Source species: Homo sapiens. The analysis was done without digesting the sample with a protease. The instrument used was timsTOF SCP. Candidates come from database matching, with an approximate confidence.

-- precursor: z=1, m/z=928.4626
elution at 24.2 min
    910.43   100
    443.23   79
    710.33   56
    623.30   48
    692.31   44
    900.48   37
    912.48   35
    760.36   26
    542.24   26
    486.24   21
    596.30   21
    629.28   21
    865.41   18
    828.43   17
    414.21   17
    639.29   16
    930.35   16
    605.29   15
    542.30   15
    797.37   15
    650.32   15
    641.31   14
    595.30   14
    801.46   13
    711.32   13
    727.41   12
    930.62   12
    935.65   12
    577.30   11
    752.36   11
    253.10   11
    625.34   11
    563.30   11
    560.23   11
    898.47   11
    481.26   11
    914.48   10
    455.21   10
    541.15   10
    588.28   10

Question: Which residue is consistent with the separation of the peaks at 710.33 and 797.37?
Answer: The gap comes to 87.04. The residue that fits is serine (S), residue mass 87.03.

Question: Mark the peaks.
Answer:
443.23  y_4
542.30  y_5 +V
760.36  y_7 +SM
486.24  b_5
623.30  b_6 +H
710.33  b_7 +S
797.37  b_8 +S
605.29  b_6-H2O
692.31  b_7-H2O
595.30  a_6
910.43  parent-H2O
455.21  int(SMVH)
639.29  int(PSMVHS)

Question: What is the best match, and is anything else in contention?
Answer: APSMVHSSL, high

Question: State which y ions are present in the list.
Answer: y4, y5 and y7.

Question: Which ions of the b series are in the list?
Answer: b5, b6, b7 and b8.